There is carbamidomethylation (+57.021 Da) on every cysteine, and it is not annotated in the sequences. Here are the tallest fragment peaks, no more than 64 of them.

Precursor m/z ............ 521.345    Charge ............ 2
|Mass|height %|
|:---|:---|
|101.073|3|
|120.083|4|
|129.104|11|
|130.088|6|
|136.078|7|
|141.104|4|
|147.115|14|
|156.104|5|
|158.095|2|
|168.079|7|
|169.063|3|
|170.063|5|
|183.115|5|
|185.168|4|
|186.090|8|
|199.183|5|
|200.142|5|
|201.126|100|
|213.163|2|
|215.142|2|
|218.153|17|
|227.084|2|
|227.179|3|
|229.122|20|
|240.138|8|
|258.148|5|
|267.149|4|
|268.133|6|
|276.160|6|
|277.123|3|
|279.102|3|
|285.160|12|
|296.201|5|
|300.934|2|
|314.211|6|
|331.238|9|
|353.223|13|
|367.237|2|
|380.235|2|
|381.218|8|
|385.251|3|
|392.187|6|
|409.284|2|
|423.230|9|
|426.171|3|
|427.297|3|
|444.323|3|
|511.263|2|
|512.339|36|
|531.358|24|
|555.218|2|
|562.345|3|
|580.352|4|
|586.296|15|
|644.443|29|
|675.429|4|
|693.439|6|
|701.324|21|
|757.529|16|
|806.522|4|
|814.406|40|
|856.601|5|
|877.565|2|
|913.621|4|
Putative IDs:
#1 QGVILSIIAK: 99%
Modifications: none
Chemical formula: C48H88N12O13
Matched intensity: 65%
Bonds covered: 9 of 9
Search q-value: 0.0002
From protein: Large ribosomal subunit protein uL24 (rplX, A0A1D2JVC5)
Residues: 20-29
Organism: Brochothrix thermosphacta
Residues the ladder does not order: none
Fragment matches: 101.073 = a1 | 129.104 = y1-H2O | 130.088 = y1-NH3 | 147.115 = y1 | 158.095 = a2 | 168.079 = b2-H2O | 169.063 = b2-NH3 | 185.168 = int(VI-CO) | 186.090 = b2 | 199.183 = int(IL-CO) | 200.142 = y2-H2O | 201.126 = y2-NH3 | 213.163 = int(VI) | 218.153 = y2 | 227.179 = int(IL) | 267.149 = b3-H2O | 268.133 = b3-NH3 | 285.160 = b3 | 314.211 = y3-NH3 | 331.238 = y3 | 380.235 = b4-H2O | 381.218 = b4-NH3 | 385.251 = int(SIIA) | 427.297 = y4-NH3 | 444.323 = y4 | 512.339 = precursor-H2O 2+ | 531.358 = y5 | 580.352 = b6-H2O | 644.443 = y6 | 693.439 = b7-H2O | 757.529 = y7 | 806.522 = b8-H2O | 856.601 = y8 | 877.565 = b9-H2O | 913.621 = y9

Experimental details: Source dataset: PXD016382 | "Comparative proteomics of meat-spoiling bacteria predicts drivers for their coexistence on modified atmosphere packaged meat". Sample details: material: bacterial cells; medium: meat simulation medium; time: exponential growth phase. Proteins were proteolysed with trypsin. The measurements used Q Exactive HF-X as the mass spectrometer and HCD for fragmentation.